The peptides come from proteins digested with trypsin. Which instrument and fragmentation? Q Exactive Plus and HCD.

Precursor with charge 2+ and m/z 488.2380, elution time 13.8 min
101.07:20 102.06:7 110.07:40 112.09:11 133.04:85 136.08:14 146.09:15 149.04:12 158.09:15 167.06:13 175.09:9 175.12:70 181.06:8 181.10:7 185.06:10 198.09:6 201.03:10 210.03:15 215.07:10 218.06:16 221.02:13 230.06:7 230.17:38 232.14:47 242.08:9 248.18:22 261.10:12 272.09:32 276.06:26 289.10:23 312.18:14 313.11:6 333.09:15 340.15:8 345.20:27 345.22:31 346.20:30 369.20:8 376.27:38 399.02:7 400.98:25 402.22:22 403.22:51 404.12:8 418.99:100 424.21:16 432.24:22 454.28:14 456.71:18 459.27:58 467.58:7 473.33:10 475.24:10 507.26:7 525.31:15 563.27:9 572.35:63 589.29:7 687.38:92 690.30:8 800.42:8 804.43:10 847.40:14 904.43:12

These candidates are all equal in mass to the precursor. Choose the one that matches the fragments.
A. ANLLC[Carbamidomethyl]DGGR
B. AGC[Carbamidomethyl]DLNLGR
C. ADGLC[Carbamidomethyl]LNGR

Answer: B
The number of matched b and y ions is 3 for A, 11 for B and 4 for C.

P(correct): 99%
Matched peaks:
* 101.07 = a2
* 112.09 = R-NH3 immonium
* 133.04 = C(cam) immonium
* 158.09 = y1-NH3
* 175.12 = y1
* 232.14 = y2
* 261.10 = a3
* 289.10 = b3
* 333.09 = GC[Carbamidomethyl]D internal
* 345.22 = y3
* 404.12 = b4
* 424.21 = y7++
* 459.27 = y4
* 572.35 = y5
* 687.38 = y6
* 847.40 = y7
* 904.43 = y8